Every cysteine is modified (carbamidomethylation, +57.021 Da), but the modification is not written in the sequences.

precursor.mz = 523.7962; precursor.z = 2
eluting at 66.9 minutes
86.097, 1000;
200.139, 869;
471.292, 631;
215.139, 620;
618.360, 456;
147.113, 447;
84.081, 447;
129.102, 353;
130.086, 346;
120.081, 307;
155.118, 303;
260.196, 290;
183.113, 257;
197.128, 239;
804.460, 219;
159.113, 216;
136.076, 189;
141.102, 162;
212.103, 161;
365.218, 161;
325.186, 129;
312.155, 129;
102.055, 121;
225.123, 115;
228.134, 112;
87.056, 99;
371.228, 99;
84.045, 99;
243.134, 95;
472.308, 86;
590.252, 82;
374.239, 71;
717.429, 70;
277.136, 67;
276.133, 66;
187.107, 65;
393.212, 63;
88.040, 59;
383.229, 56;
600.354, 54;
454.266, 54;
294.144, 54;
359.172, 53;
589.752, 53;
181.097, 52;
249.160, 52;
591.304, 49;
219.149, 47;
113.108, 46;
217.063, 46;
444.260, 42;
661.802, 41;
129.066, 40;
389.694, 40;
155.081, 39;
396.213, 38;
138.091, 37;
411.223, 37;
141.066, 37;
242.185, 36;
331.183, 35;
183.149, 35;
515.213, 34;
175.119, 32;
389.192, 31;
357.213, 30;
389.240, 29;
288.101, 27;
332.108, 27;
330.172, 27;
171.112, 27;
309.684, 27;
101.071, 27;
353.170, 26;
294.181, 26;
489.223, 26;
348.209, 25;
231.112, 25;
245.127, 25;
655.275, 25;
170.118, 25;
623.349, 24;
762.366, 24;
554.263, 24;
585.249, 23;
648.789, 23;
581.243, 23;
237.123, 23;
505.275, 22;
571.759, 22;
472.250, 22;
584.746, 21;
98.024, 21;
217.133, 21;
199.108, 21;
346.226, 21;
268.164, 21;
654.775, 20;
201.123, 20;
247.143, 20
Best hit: ELSVFPNLK
Reliability: 99%
Close rivals: none
PTMs: none
Chemical formula: C49H79N11O14
Theoretical neutral mass: 1045.5808 Da
Precursor mass error: -2.8 ppm
Intensity explained: 72%
Backbone bonds with an ion: 7 of 8
Order taken from the database: E1-L2
Peak annotations:
147.113 y1
260.196 y2
374.239 y3
471.292 y4
618.360 y5
309.684 y5^2
717.429 y6
804.460 y7
243.134 b2
129.102 y1-18
130.086 y1-17
242.185 y2-18
357.213 y3-17
454.266 y4-17
225.123 b2-18
312.155 b3-18
411.223 b4-18
102.055 a1
215.139 a2
159.113 internal-SV-28
183.113 internal-LS-18
187.107 internal-SV
200.139 internal-NL-28
201.123 internal-LS
212.103 internal-PN
217.133 internal-FP-28
219.149 internal-VF-28
228.134 internal-NL
245.127 internal-FP
247.143 internal-VF
325.186 internal-PNL
359.172 internal-FPN
84.045 Imm-E-18
84.081 Imm-K-17
86.097 Imm-L/I
87.056 Imm-N
120.081 Imm-F

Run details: The sample was sourced from Segatella baroniae B14. Sample details: strain: B14; material: cells; medium: M2-B. enzyme=trypsin. The instrument in this experiment was Q Exactive HF; ions were fragmented by HCD.